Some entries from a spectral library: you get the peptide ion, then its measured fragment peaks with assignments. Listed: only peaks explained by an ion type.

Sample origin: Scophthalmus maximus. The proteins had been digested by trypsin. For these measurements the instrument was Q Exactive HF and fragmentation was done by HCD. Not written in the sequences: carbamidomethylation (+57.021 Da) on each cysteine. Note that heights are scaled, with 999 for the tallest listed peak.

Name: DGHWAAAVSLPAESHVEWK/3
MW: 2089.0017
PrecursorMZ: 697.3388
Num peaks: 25
110.07 248 H immonium
129.10 175 y1-18
141.10 94 int PA-28
147.11 230 y1
159.09 92 W immonium
169.10 175 int PA
310.11 267 b3
333.19 159 y2
439.20 146 b9-18(2+)
448.21 106 b9(2+)
496.19 122 b4
541.76 857 y9(2+)
567.23 180 b5
621.30 105 int PAESHV
638.27 223 b6
709.30 466 b7
785.38 116 y6
808.37 318 b8
877.39 495 b9-18
895.41 283 b9
896.41 286 y7-18
914.43 186 y7
990.48 150 b10-18
1082.52 999 y9
1282.64 91 y11
Assignment confidence: confident, 99%